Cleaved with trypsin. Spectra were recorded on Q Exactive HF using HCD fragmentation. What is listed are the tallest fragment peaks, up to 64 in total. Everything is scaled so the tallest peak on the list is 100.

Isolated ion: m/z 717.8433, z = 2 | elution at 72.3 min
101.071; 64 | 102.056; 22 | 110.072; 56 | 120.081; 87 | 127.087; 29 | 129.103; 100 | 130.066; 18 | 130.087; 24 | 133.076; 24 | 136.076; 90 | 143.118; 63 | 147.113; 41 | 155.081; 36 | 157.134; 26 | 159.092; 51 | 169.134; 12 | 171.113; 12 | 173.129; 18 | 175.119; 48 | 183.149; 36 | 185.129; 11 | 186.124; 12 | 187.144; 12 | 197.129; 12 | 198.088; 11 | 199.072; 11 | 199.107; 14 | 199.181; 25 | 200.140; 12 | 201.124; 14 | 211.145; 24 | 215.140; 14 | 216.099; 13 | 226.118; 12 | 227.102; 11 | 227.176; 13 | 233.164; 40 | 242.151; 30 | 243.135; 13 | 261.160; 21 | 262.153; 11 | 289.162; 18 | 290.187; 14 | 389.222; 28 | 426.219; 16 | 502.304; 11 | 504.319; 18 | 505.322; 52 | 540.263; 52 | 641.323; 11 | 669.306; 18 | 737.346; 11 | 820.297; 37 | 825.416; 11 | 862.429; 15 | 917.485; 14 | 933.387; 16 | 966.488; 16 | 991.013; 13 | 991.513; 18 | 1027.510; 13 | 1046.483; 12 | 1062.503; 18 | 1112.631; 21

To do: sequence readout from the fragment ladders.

For precursor m/z 717.8433 and charge 2+: neutral mass 1433.672 Da.

Here is the y series, read from the C-terminus and starting from water plus a proton (19.018):
y1 175.119: +156.101 = R
y2 289.162: +114.043 = N
y3 426.219: +137.057 = H
y4 540.263: +114.044 = N
y5 669.306: +129.043 = E
y6 820.297: +150.991 = C(+47.98)
y7 933.387: +113.090 = L/I
y8 1046.483: +113.096 = L/I
The gap from the last y ion to the whole peptide (MH+) is 388.20, which corresponds to residues left unassigned

b ladder as read from the N-terminus, with a proton (1.007) as the base:
b2 261.160: +260.153 = a gap (could be F + L/I, in either order)
b3 389.222: +128.062 = Q
b4 502.304: +113.082 = L/I

Putting the steps together: [260.153 Da]QLLC[Trioxidation]ENHNR. This is not a full sequence. L = Leu or Ile.

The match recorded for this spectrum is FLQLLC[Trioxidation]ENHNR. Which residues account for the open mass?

260.153 = FL (calculated 260.152)
The whole peptide comes to 1433.672 Da, against 1433.672 measured.

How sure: 90%
Peak assignments:
imm F: 120.081
imm Q: 101.071
imm H: 110.072
y4: 540.263
y1: 175.119
a2: 233.164
y6: 820.297
b3: 389.222
imm E: 102.056
b2: 261.160
y2: 289.162
y5: 669.306
y7: 933.387
y3: 426.219
y8: 1046.483
b4: 502.304